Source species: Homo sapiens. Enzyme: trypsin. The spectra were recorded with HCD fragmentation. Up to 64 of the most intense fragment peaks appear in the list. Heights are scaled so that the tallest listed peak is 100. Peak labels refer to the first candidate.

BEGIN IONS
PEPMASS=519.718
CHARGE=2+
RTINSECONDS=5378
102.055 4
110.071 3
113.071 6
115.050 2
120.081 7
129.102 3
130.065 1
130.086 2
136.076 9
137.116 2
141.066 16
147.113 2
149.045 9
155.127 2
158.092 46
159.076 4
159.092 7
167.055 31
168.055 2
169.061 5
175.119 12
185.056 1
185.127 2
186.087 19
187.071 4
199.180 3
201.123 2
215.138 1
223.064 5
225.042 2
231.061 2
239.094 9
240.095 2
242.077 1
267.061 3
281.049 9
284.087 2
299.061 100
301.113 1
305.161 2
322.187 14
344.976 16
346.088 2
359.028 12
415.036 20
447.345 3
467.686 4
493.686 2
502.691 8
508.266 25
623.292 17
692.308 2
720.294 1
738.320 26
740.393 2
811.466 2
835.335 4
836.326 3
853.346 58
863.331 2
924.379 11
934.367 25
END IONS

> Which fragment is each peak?
| m/z | ion |
|---|---|
| 175.12 | y1+ |
| 322.19 | y2+ |
| 508.27 | y3+ |
| 623.29 | y4+ |
| 738.32 | y5+ |
| 853.35 | y6+ |
| 924.38 | y7+ |
| 186.09 | b2+ |
| 301.11 | b3+ |
| 305.16 | y2-NH3+ |
| 835.34 | y6-H2O+ |
| 836.33 | y6-NH3+ |
| 169.06 | b2-NH3+ |
| 284.09 | b3-NH3+ |
| 158.09 | a2+ |
| 159.08 | internal AD-CO |
| 187.07 | internal AD |
| 231.06 | internal DN[Deamidated] |
| 346.09 | internal DN[Deamidated]D |
| 120.08 | imm(F) |
| 159.09 | imm(W) |

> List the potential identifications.
NADN[Deamidated]DWFR
Probability: 0.99
Other candidates: none found